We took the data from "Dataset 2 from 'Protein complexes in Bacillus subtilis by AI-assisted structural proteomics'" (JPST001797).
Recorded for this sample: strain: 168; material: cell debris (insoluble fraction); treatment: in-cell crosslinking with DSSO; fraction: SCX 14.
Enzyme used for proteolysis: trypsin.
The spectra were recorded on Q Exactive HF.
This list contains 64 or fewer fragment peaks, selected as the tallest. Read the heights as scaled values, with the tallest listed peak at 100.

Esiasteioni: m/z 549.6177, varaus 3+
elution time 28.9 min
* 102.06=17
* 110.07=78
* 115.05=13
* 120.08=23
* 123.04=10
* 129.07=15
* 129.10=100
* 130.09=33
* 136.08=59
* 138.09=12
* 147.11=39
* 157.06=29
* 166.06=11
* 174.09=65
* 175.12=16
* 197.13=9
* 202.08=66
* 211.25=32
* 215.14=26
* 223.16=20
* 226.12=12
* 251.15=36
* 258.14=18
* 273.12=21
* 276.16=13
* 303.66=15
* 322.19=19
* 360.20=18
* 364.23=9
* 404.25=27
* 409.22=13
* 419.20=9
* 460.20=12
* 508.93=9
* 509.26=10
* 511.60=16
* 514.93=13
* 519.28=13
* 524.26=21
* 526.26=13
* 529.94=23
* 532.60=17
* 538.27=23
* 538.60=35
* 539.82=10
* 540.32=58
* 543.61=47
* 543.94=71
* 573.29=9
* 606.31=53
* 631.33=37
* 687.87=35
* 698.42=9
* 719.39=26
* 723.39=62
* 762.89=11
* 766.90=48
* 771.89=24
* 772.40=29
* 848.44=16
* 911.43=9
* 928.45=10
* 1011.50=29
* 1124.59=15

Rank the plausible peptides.
* NSAIHIYELSDKEK [0.99]

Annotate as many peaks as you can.
147.11 (y1), 276.16 (y2), 404.25 (y3), 519.28 (y4), 606.31 (y5), 303.66 (y5++), 719.39 (y6), 360.20 (y6++), 848.44 (y7), 1011.50 (y8), 1124.59 (y9), 631.33 (y10++), 687.87 (y11++), 723.39 (y12++), 766.90 (y13++), 511.60 (y13+++), 202.08 (b2), 273.12 (b3), 928.45 (b8), 129.10 (y1-H2O), 130.09 (y1-NH3), 258.14 (y2-H2O), 911.43 (b8-NH3), 174.09 (a2), 543.61 (precursor-H2O+++), 543.94 (precursor-NH3+++), 223.16 (int IH-CO), 251.15 (int IH), 322.19 (int AIH), 364.23 (int IHI), 409.22 (int SAIH), 460.20 (int SDKE), 102.06 (immonium E), 110.07 (immonium H), 136.08 (immonium Y)